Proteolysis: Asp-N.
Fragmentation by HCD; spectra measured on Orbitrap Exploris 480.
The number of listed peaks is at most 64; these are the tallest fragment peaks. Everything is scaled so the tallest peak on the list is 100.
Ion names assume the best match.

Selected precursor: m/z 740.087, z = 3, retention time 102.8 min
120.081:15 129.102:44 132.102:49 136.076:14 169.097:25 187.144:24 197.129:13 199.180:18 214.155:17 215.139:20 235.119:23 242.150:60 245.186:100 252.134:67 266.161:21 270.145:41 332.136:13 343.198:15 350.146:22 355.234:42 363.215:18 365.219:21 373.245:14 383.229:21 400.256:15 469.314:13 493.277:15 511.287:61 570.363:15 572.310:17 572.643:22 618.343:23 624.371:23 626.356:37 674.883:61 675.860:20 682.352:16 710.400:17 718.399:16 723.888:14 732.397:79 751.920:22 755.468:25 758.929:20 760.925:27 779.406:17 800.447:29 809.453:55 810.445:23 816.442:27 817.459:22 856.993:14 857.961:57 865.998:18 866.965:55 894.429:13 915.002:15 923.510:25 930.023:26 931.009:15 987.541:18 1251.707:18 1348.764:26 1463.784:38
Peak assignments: 132.102 y1 +I | 245.186 y2 +L | 373.245 y3 +Q | 755.468 y7 | 350.146 b3 +DPH | 894.429 b8 | 675.860 b12++ | 1463.784 b13 +L | 732.397 b13++ | 816.442 b15++ +PA | 866.965 b16++ +T | 923.510 b17++ +L | 987.541 b18++ +Q | 355.234 y3-H2O | 332.136 b3-H2O | 723.888 b13-NH3++ | 857.961 b16-H2O++ | 915.002 b17-NH3++ | 252.134 int. PAT-H2O | 270.145 int. PAT | 343.198 int. TLQ | 363.215 int. PHK | 383.229 int. LPAT | 469.314 int. KNLL | 511.287 int. PATLQ | 624.371 int. PATLQL
Peptide call: DPHKSSEITKNLLPATLQLI (fairly confident)
Molecular formula: C99H168N26O31; Monoisotopic mass: 2217.2369 Da; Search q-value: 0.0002; Stretches of unproven order: D1-H3, K4-I8, T9-L12, P14-A15